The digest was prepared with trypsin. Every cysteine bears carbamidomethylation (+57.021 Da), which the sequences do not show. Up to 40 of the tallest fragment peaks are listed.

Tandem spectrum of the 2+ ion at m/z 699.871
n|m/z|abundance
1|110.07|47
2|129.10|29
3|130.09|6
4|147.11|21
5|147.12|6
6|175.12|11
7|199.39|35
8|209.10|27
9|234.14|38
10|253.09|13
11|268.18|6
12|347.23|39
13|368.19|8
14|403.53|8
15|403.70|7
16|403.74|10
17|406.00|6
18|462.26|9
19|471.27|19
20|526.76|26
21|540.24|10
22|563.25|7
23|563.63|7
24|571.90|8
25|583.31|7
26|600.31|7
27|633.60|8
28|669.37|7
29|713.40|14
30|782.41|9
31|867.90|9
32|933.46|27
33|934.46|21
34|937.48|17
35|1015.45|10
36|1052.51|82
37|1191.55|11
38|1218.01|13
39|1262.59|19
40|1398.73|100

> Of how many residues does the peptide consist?
Number of residues: 12.

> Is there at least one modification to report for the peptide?
Modifications to report: none.

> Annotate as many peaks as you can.
immonium H = 110.07, y1-H2O = 129.10, y1-NH3 = 130.09, y1 = 147.11, y2 = 234.14, internal HD = 253.09, b2-NH3 = 268.18, y3 = 347.23, y4 = 462.26, b4 = 471.27, b9²⁺ = 526.76, b10²⁺ = 583.31, b5 = 600.31, b6 = 713.40, b7-H2O = 782.41, b8 = 937.48, b9 = 1052.51, precursor = 1398.73

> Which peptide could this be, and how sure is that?
KRADELSHDLSK
Probability correct: 99%

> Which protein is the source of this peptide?
LTD domain-containing protein (A0A5K4FFR4), residues 316 to 327.

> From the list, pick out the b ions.
b4, b5, b6, b8, b9 and b10.